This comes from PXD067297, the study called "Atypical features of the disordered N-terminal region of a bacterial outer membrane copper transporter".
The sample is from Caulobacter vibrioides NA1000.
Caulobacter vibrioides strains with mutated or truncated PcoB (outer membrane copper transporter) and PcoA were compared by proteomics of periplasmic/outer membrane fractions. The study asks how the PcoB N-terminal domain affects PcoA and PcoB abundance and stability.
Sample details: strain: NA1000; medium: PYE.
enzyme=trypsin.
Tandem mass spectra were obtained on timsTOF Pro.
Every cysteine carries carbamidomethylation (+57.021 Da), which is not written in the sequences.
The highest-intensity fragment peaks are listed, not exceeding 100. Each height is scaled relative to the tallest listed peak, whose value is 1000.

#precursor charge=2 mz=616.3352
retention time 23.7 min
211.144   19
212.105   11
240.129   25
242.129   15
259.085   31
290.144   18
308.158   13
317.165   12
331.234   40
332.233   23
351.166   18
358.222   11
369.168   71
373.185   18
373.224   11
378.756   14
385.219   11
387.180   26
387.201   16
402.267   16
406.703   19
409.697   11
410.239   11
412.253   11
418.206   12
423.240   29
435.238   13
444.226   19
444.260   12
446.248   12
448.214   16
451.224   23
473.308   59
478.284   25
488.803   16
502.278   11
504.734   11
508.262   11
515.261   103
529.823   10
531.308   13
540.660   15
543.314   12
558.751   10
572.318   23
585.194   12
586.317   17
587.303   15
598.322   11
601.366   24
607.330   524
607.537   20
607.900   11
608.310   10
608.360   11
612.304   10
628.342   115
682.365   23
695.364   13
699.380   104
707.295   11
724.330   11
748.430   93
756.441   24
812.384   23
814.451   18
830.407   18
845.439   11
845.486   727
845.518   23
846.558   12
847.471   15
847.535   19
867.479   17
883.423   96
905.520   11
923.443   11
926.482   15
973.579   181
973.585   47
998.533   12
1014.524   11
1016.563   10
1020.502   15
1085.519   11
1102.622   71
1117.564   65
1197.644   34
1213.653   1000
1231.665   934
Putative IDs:
#1 EEKPFQAALAK (prob. 0.99)
Modified residues: none; Molecular formula: C56H90N14O17; Precursor error: -4.0 ppm; Intensity explained: 57%; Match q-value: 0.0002; From protein: Glucosyltransferase (CCNA_00501, A0A0H3C602); Residues whose order the peaks leave open: A10-K11
Fragment annotation: 331.234: y3, 373.185: int PFQ, 373.224: int KPF, 387.180: b3, 402.267: y4, 406.703: b7-H2O^2, 418.206: int FQAA, 423.240: y8^2, 444.226: int PFQA, 451.224: b8^2, 473.308: y5, 515.261: int PFQAA, 543.314: y10-NH3^2, 601.366: y6, 607.330: precursor-H2O^2, 628.342: int PFQAAL, 748.430: y7, 812.384: b7-H2O, 830.407: b7, 845.486: y8, 883.423: b8-H2O, 973.585: y9, 1014.524: b9, 1102.622: y10, 1231.665: precursor